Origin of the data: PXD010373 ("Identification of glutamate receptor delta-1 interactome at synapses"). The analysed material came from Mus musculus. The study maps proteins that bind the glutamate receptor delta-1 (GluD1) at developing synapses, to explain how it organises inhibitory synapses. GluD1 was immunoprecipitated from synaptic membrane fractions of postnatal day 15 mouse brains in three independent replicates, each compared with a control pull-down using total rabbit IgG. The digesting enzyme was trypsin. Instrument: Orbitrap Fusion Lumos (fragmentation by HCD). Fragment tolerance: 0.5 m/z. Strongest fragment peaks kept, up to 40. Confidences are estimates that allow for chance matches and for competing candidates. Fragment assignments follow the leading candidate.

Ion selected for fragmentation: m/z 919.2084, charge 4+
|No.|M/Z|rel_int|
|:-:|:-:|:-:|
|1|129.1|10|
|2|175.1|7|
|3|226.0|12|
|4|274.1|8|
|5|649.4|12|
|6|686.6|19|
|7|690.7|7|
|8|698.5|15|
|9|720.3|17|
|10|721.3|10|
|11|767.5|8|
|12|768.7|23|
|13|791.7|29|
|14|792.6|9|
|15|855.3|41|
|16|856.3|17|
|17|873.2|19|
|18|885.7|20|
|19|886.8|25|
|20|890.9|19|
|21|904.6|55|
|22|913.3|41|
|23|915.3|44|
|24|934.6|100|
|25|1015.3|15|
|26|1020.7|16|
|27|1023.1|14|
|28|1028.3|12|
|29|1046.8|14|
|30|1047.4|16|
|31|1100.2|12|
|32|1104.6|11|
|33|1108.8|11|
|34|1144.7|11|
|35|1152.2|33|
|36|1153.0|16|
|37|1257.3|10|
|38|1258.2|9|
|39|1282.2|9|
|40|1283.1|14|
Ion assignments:
934.6	y_17(2+)
1047.4	y_19(2+) +PQ
698.5	y_19(3+)
1152.2	y_21(2+) +PL
768.7	y_21(3+)
1257.3	y_23(2+) +PI
274.1	b_3 +MAA
686.6	b_13(2+)
791.7	b_15(2+) +PL
129.1	y_1-H2O
1015.3	b_10-H2O
175.1	a_2
Hits: {"MAASVKEQSTKPIPLPQPPPCEGDNDEEEPAKLK": "strong"}
Precursor mass error: +0.8 ppm; Intensity explained: 36%; Protein's organism: Mus musculus; Order not shown by the fragments: M1-A3, S4-K11, P12-I13, P14-L15, P16-Q17, P18-K34